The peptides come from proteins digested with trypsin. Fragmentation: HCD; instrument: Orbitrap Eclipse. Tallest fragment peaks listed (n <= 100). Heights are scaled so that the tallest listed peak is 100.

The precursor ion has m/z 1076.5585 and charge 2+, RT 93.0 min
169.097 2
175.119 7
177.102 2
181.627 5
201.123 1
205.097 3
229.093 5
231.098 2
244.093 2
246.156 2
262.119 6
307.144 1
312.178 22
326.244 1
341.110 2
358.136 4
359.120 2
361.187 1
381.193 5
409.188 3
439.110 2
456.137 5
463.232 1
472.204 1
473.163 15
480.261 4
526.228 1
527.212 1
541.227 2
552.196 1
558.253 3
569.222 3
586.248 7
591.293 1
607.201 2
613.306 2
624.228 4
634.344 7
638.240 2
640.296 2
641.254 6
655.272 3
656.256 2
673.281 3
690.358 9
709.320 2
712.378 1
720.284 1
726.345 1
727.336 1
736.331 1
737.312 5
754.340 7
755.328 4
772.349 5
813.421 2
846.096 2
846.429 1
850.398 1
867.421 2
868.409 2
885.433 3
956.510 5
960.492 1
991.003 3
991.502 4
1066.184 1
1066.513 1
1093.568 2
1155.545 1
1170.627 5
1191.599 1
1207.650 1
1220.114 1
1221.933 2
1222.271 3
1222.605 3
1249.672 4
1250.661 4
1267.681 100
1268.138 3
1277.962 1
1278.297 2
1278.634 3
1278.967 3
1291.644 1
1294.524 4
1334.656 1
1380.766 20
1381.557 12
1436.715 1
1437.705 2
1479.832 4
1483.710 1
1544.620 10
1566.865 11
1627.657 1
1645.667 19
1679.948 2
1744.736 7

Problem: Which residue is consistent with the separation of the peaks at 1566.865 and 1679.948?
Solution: The gap amounts to 113.083; the matching residue is leucine or isoleucine (L/I) at residue mass 113.084.

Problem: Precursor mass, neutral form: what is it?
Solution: 2151.102 Da; that is (m/z − 1.00728) times 2.

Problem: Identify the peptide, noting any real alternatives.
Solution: NNEDISVIPPLFTVSVDHR
Estimated probability: 99%

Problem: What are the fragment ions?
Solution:
ion	m/z
y1+	175.119
IS internal	201.123
b2+	229.093
NE internal	244.093
y2+	312.178
b3-NH3+	341.110
b3+	358.136
NED internal	359.120
b4-NH3+	456.137
NEDI internal	472.204
b4+	473.163
a5+	558.253
b5-NH3+	569.222
b5+	586.248
y5+	613.306
y11++	634.344
b6-H2O+	655.272
b6-NH3+	656.256
b6+	673.281
y6+	712.378
b7-H2O+	754.340
b7-NH3+	755.328
b7+	772.349
y7+	813.421
b8-H2O+	867.421
b8-NH3+	868.409
b8+	885.433
y8+	960.492
y10+	1170.627
y11-H2O+	1249.672
y11-NH3+	1250.661
y11+	1267.681
y12+	1380.766
y13+	1479.832
y14+	1566.865
y15+	1679.948

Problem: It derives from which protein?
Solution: Translocon-associated protein subunit delta (I79_013967, G3HSW8), residues 181 to 199 (not unique: other genes encoding it, 2).

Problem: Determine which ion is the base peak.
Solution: The ion observed at m/z 1267.681 is y11+. It represents the last 11 residues (PPLFTVSVDHR), charge 1+.